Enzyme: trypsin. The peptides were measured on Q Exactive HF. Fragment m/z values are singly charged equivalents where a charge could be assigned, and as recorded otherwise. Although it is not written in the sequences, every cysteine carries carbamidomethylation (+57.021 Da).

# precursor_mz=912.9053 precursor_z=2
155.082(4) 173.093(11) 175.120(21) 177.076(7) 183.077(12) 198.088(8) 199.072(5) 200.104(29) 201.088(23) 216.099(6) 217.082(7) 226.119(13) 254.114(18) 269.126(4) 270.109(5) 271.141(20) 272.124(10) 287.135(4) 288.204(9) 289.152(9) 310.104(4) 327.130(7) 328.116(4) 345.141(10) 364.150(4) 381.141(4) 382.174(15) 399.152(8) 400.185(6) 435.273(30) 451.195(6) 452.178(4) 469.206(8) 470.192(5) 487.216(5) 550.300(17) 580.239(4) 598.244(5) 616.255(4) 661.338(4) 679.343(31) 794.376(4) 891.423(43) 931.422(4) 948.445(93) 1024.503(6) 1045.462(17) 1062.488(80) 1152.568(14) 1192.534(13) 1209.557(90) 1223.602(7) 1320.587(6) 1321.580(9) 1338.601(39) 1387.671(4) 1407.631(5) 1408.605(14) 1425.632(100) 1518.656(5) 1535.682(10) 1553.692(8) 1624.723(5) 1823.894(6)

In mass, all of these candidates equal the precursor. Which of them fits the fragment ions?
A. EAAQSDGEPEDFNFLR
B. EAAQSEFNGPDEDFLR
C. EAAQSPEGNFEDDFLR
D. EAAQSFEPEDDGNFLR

The answer is B, EAAQSEFNGPDEDFLR.

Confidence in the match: 0.99
Peak annotations: 175.120 y1 | 288.204 y2 | 435.273 y3 | 550.300 y4 | 679.343 y5 | 794.376 y6 | 891.423 y7 | 948.445 y8 | 1062.488 y9 | 1209.557 y10 | 1338.601 y11 | 1425.632 y12 | 1553.692 y13 | 1624.723 y14 | 201.088 b2 | 272.124 b3 | 400.185 b4 | 487.216 b5 | 616.255 b6 | 661.338 y5-H2O | 931.422 y8-NH3 | 1045.462 y9-NH3 | 1192.534 y10-NH3 | 1320.587 y11-H2O | 1321.580 y11-NH3 | 1407.631 y12-H2O | 1408.605 y12-NH3 | 1535.682 y13-H2O | 183.077 b2-H2O | 254.114 b3-H2O | 382.174 b4-H2O | 469.206 b5-H2O | 470.192 b5-NH3 | 598.244 b6-H2O | 173.093 a2 | 155.082 internal GP | 198.088 internal QS-H2O | 199.072 internal SE-H2O | 200.104 internal AQ | 216.099 internal QS | 217.082 internal SE | 269.126 internal NGP | 270.109 internal GPD | 271.141 internal AAQ | 287.135 internal AQS | 327.130 internal QSE-H2O | 345.141 internal QSE | 364.150 internal SEF | 399.152 internal GPDE